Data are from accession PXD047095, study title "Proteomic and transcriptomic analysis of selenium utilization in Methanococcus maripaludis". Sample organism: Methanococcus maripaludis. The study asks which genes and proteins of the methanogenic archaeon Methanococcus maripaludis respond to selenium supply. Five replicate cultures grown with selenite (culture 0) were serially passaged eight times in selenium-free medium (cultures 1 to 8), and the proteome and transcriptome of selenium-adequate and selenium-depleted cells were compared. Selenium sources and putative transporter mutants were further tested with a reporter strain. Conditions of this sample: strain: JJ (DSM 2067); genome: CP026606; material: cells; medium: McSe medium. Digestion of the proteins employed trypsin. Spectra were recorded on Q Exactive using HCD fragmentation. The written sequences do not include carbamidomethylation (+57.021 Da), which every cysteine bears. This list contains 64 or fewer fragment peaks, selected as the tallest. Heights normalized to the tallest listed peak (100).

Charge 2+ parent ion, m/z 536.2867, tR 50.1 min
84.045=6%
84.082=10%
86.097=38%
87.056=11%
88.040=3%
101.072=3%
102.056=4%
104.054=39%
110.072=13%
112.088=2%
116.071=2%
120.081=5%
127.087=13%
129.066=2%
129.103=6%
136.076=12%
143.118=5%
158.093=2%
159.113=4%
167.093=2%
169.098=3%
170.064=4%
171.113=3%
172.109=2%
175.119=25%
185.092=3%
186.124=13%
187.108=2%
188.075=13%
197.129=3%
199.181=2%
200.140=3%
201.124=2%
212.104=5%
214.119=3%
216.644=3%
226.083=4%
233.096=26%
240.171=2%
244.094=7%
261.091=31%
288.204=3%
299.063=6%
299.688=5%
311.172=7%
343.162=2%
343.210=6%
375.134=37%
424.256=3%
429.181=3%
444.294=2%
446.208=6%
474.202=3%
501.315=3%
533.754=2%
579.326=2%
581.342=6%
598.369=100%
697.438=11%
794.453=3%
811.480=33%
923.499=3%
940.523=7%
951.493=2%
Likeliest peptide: MENVPNVLR, 99%
PTMs: none; Molecular formula: C45H78N14O14S; Calculated monoisotopic mass: 1070.5543 Da; Error: +4.3 ppm; Observed mass: 1070.559 Da
Explained peaks: 84.05 is imm E-H2O, 86.10 is imm L/I, 87.06 is imm N, 102.06 is imm E, 104.05 is imm M, 112.09 is imm R-NH3, 158.09 is y1-NH3, 175.12 is y1, 186.12 is internal NV-CO, 197.13 is internal VP, 212.10 is internal PN, 214.12 is internal NV, 226.08 is internal EN-H2O, 233.10 is a2, 244.09 is internal EN, 261.09 is b2, 288.20 is y2, 299.69 is y5++, 311.17 is internal NVP, 343.16 is internal ENV, 375.13 is b3, 424.26 is internal PNVL, 446.21 is a4, 474.20 is b4, 501.32 is y4, 581.34 is y5-NH3, 598.37 is y5, 697.44 is y6, 794.45 is y7-NH3, 811.48 is y7, 923.50 is y8-NH3, 940.52 is y8